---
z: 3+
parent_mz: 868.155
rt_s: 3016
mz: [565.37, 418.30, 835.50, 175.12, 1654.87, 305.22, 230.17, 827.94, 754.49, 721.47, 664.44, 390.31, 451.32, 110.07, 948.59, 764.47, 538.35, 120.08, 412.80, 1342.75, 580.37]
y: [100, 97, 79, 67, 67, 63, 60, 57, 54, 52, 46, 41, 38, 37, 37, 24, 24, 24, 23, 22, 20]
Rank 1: [TMTpro]-LFVGNLPTDITEEDFK[TMTpro]R
Conf.: 99%
Elemental formula: C106[13C]14H190N24[15N]4O35
Calculated mass: 2601.4299 Da
Bonds covered: 8 of 16
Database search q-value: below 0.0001
Protein: Paraspeckle component 1 (Pspc1, Q8R326)
Position in protein: 83-99
Protein's organism: Mus musculus
Neutral mass: 2601.443 Da
Interpreted peaks:
ion	m/z
immonium F	120.08
y1	175.12
intact tag	305.22
a1	390.31
b1	418.30
b2	565.37
b3	664.44
b4	721.47
y3	754.49
y11++	827.94
b5	835.50
b6	948.59
y11	1654.87

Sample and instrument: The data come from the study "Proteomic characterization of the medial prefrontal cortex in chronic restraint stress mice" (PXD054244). The biological source of the sample is Mus musculus. Enzyme used for proteolysis: trypsin. Spectra were acquired on Orbitrap Fusion Lumos.